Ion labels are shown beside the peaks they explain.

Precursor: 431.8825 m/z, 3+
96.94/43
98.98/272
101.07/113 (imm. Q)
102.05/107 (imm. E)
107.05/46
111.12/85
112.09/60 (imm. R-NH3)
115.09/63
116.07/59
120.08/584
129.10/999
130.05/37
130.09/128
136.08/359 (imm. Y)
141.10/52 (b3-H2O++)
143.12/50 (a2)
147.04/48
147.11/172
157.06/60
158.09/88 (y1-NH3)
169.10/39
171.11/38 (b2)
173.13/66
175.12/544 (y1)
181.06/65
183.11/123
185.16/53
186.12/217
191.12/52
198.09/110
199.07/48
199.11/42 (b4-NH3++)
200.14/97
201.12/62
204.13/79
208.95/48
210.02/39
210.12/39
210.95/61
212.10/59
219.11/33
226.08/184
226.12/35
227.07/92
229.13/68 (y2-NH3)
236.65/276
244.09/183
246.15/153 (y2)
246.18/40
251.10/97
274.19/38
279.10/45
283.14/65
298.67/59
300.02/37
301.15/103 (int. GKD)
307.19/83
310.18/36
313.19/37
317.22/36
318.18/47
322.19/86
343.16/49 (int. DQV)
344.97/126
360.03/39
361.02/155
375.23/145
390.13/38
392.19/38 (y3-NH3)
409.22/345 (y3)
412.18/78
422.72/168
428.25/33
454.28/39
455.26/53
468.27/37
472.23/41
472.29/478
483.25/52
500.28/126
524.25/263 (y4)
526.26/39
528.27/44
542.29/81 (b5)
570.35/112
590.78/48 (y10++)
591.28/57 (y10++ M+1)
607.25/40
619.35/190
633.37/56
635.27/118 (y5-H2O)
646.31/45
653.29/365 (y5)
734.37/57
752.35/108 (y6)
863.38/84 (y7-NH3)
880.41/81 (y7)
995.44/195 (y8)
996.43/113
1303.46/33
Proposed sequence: IGKDQVEDYAR 99%
PTMs: none | Elemental formula: C55H88N16O20 | Monoisotopic mass: 1292.6361 Da | Precursor error: -8.0 ppm | Explained intensity: 32% | Bonds covered: 10 of 10 | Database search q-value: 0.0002 | Protein: Methionine synthase (metH, A0A0K2GCU2) | Species: Nitrospira moscoviensis | Measured neutral mass: 1292.626 Da

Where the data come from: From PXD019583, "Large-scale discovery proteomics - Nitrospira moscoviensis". The sample was prepared from Nitrospira moscoviensis. Recorded for this sample: run type: fraction series; strain: M-1; genome: NZ_CP011801.1; material: cells; medium: NOB mineral salts medium with nitrite; setting: membrane bioreactor, steady state; extract: soluble protein fraction, high pH reversed-phase fractionated; fraction: high pH fraction 2. Digestion of the proteins employed trypsin. The measurements were made on Q Exactive.